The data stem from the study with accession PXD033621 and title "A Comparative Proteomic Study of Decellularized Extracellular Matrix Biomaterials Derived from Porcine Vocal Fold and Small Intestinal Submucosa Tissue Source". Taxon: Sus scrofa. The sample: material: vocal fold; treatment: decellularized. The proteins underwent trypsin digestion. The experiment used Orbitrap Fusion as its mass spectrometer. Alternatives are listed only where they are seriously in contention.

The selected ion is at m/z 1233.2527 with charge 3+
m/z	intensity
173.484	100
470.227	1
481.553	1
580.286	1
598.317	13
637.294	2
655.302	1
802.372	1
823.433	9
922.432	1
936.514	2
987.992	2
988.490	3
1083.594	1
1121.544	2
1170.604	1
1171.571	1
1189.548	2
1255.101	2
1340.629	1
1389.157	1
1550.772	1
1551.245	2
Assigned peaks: y5 at 598.317; y7 +PQ at 823.433; y8 +L at 936.514; y9 +F at 1083.594; y10 +S at 1170.604; y18^2+ at 987.992; y21^2+ +PP[Oxidation]G at 1121.544; y24^2+ +P[Oxidation]PG at 1255.101; b8 at 655.302; b11 +PP[Oxidation]G at 922.432; b14 +P[Oxidation]PG at 1189.548; b8-H2O at 637.294; y18^2+ 13C at 988.490
Call: TGDAGPVGPP[Oxidation]GP[Oxidation]PGP[Oxidation]PGPP[Oxidation]GPPSGGFDFSFLPQPPQEK - 10%; or TGDAGPVGP[Oxidation]PGPP[Oxidation]GP[Oxidation]PGPP[Oxidation]GPPSGGFDFSFLPQPPQEK - 10%; or TGDAGPVGP[Oxidation]PGP[Oxidation]PGPP[Oxidation]GPP[Oxidation]GPPSGGFDFSFLPQPPQEK - 10%
Localization is not certain.